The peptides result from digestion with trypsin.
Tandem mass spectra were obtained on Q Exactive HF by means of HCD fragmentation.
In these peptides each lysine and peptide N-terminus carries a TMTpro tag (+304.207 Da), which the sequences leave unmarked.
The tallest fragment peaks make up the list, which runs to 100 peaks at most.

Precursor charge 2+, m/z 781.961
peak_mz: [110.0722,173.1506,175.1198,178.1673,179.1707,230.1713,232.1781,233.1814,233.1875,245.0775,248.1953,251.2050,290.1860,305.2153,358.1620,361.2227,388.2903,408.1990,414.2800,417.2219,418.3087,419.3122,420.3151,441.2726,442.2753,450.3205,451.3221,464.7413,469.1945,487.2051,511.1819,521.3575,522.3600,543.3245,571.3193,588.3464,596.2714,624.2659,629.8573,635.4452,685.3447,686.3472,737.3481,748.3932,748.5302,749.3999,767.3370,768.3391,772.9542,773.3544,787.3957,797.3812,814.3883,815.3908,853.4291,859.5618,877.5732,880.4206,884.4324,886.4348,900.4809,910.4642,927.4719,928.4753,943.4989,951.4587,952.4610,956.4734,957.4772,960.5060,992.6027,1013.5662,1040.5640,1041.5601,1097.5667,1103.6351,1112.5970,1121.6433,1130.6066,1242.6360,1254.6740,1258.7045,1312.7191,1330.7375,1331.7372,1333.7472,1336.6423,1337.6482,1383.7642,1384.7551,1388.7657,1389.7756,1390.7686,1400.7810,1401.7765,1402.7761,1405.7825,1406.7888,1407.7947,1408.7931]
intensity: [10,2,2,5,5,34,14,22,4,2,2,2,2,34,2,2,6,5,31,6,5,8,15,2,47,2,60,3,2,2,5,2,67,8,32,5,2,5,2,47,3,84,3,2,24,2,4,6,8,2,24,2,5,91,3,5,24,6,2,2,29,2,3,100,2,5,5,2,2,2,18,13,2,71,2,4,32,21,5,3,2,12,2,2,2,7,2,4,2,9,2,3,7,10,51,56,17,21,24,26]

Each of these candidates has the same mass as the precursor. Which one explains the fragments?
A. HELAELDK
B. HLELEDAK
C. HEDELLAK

C

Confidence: firm
Labelled peaks: b5 = 928.4753, b4 = 815.3908, b3 = 686.3472, b6 = 1041.5601, y2 = 522.3600, y1 = 451.3221, b1 = 442.2753, y3 = 635.4452, cleaved tag = 305.2153, b2 = 571.3193, b7 = 1112.5970, a1 = 414.2800, a5 = 900.4809, y4 = 748.5302, a4 = 787.3957, y5 = 877.5732, y7 = 1121.6433, y6 = 992.6027, a6 = 1013.5662, H immonium = 110.0722, a2 = 543.3245, precursor-H2O^2+ = 772.9542, y5-H2O = 859.5618, b4^2+ = 408.1990, y7-H2O = 1103.6351, b5^2+ = 464.7413, b5-H2O = 910.4642, internal ED = 245.0775, internal EDEL = 487.2051, internal DEL = 358.1620, b4-H2O = 797.3812